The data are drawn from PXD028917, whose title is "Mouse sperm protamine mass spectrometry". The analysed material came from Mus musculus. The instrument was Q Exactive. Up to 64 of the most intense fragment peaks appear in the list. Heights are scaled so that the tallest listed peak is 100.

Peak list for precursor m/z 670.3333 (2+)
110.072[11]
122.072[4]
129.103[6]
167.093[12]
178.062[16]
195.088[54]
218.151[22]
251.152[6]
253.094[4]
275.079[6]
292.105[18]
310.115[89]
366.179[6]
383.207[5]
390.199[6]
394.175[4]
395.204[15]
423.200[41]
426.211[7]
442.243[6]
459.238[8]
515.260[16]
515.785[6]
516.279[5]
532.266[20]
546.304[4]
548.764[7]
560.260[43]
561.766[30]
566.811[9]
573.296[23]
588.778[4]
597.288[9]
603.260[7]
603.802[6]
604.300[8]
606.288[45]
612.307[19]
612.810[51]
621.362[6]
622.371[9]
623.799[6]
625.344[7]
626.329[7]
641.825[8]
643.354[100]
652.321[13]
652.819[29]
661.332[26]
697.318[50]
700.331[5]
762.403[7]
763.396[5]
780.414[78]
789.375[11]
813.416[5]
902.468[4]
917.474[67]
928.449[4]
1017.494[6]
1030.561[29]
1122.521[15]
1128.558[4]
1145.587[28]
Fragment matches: none
Top hit: no peptide assigned